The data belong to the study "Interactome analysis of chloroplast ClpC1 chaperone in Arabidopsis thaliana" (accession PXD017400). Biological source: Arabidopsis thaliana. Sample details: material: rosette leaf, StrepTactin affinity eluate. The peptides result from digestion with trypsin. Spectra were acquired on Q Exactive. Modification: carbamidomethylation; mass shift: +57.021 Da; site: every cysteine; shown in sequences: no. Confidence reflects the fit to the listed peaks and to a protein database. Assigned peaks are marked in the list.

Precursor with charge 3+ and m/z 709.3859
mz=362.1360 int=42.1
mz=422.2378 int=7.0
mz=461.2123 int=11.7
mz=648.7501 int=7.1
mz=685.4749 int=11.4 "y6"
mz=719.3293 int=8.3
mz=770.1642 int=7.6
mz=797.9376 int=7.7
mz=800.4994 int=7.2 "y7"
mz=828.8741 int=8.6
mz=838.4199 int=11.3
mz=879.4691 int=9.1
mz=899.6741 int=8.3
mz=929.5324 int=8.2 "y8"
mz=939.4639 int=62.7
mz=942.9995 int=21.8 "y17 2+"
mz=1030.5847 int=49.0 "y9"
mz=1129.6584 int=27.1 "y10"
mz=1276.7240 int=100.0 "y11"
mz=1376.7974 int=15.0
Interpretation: LQGAYSMVFVTEDKLVAVR
P(correct): 90%
Other possibilities: n/a
Molecular formula: C96H156N24O28S; Matched intensity: 52%; Backbone bonds with an ion: 7 of 18; Neutral mass: 2125.136 Da; Order not shown by the fragments: L1-Q2, G3-V8, K14-R19